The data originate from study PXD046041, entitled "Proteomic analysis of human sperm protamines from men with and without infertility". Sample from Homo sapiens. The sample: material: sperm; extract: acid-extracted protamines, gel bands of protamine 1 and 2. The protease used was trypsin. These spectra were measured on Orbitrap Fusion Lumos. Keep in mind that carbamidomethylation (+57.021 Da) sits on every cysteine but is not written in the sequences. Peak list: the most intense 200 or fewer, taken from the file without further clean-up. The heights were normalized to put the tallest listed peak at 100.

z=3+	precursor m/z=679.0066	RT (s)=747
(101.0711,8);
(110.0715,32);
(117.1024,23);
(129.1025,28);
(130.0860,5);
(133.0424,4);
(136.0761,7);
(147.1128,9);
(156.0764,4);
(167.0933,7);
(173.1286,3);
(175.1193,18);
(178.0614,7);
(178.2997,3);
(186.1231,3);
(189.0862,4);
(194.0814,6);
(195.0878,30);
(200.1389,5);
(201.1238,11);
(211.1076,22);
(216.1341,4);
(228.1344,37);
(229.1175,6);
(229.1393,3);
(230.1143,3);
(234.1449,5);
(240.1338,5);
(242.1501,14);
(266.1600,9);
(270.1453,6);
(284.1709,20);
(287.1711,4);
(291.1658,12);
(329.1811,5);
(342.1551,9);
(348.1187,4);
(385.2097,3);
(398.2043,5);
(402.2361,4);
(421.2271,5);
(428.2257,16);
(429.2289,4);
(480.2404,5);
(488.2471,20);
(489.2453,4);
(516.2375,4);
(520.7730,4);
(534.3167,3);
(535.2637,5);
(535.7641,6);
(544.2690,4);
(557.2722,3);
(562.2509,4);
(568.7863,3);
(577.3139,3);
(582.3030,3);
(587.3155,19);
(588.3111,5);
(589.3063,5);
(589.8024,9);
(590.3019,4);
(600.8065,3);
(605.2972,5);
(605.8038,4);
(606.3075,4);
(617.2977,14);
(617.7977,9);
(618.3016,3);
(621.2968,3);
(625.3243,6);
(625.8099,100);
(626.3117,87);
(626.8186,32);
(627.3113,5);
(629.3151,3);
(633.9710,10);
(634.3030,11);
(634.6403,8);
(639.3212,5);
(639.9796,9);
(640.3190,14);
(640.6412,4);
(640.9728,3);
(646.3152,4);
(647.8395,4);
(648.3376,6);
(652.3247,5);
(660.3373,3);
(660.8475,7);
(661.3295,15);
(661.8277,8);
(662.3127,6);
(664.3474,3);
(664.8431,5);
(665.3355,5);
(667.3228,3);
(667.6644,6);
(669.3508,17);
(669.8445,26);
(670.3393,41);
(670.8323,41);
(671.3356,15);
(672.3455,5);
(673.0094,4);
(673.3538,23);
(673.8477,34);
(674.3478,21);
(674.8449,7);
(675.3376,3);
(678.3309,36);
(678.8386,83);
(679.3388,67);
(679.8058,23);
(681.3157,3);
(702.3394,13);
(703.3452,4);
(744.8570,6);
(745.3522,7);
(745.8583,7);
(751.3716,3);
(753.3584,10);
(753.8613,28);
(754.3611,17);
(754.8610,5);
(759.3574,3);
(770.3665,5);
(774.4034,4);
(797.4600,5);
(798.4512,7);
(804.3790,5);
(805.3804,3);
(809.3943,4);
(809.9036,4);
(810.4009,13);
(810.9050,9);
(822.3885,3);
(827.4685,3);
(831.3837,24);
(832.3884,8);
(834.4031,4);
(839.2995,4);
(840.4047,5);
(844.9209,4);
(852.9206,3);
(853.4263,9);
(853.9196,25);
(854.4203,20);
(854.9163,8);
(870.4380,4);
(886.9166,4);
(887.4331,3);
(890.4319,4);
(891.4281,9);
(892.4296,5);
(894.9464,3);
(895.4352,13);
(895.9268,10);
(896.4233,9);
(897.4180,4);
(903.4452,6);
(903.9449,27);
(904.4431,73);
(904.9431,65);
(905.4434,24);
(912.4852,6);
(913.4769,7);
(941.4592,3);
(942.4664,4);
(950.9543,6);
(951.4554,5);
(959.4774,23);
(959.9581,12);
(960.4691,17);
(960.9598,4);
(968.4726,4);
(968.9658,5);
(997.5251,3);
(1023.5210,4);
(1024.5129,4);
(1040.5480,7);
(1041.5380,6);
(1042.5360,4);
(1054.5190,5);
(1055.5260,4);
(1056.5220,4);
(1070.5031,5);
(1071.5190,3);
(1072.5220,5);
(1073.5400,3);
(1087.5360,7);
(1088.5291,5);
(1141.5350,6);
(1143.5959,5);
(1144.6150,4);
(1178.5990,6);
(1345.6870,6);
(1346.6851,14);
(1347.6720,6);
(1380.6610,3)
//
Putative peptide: VQTSLCPAHQDKLQ[Deamidated]HGSK
Assignment confidence: 75%
Competing matches: VQTSLCPAHQ[Deamidated]DKLQHGSK (prob. 20%)
The doubt is over which residue is modified.
Source protein: Semenogelin-1 (SEMG1, P04279)
Protein positions: 234-251
Protein's organism: Homo sapiens
Annotation (best match):
| m/z | ion |
|---|---|
| 147.1128 | y1 |
| 234.1449 | y2 |
| 291.1658 | y3 |
| 428.2257 | y4 |
| 557.2722 | y5 |
| 798.4512 | y7 |
| 913.4769 | y8 |
| 1041.5380 | y9 |
| 1178.5990 | y10 |
| 589.8024 | y10^2+ |
| 625.3243 | y11^2+ |
| 1346.6851 | y12 |
| 673.8477 | y12^2+ |
| 753.8613 | y13^2+ |
| 810.4009 | y14^2+ |
| 853.9196 | y15^2+ |
| 904.4431 | y16^2+ |
| 968.4726 | y17^2+ |
| 228.1344 | b2 |
| 329.1811 | b3 |
| 129.1025 | y1-18 |
| 130.0860 | y1-17 |
| 216.1341 | y2-18 |
| 1023.5210 | y9-18 |
| 664.8431 | y12-18^2+ |
| 665.3355 | y12-17^2+ |
| 744.8570 | y13-18^2+ |
| 745.3522 | y13-17^2+ |
| 844.9209 | y15-18^2+ |
| 895.4352 | y16-18^2+ |
| 959.4774 | y17-18^2+ |
| 959.9581 | y17-17^2+ |
| 211.1076 | b2-17 |
| 398.2043 | b4-18 |
| 840.4047 | b8-17 |
| 1347.6720 | b12-18 |
| 200.1389 | a2 |
| 673.0094 | p-18^3+ |
| 101.0711 | Q immonium |
| 110.0715 | H immonium |
| 133.0424 | C(cam) immonium |
| 229.1393 | b2 isotope |
| 429.2289 | y4 isotope |
| 590.3019 | y10^2+ isotope |
| 674.3478 | y12^2+ isotope |
| 674.8449 | y12^2+ 2nd isotope |
| 745.8583 | y13-17^2+ isotope |
| 754.3611 | y13^2+ isotope |
| 754.8610 | y13^2+ 2nd isotope |
| 810.9050 | y14^2+ isotope |
| 854.4203 | y15^2+ isotope |
| 854.9163 | y15^2+ 2nd isotope |
| 904.9431 | y16^2+ isotope |
| 905.4434 | y16^2+ 2nd isotope |
| 968.9658 | y17^2+ isotope |
| 1042.5360 | y9 isotope |